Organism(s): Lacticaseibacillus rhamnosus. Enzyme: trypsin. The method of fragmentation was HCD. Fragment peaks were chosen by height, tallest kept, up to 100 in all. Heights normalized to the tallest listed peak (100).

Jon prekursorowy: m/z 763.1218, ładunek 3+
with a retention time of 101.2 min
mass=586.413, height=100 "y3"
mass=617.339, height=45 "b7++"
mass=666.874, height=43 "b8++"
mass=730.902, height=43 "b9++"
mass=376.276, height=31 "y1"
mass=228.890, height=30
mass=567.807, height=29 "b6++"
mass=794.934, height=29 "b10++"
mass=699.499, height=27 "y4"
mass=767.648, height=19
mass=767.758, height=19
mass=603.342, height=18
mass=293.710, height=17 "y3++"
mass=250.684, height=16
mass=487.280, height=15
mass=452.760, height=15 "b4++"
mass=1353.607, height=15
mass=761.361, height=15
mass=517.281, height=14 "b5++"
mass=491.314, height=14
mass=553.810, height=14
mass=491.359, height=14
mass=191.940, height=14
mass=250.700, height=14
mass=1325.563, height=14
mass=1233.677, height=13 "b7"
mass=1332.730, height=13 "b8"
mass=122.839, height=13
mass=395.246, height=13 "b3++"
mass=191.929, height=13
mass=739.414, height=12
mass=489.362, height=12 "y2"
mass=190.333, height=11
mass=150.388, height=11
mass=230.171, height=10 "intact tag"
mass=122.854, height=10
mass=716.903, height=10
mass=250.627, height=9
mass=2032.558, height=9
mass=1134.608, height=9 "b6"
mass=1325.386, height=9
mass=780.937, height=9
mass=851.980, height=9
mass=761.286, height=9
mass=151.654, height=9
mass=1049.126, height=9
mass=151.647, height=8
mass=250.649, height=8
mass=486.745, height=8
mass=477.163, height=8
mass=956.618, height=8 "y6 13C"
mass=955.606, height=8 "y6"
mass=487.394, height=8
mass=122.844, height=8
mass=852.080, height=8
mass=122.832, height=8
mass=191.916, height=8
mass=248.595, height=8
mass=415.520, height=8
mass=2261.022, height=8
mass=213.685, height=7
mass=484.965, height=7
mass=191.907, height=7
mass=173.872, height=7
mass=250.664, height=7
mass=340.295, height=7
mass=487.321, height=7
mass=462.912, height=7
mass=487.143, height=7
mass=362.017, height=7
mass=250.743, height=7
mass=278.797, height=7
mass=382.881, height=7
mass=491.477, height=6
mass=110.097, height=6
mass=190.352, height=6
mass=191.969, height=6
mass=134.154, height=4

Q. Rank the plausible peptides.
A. [TMT6plex]-K[TMT6plex]SDDETVVQQLPLK[TMT6plex]
Confidence in the match: 0.99
Competing matches: none

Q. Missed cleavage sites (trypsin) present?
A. The number of missed sites is 1: after K1.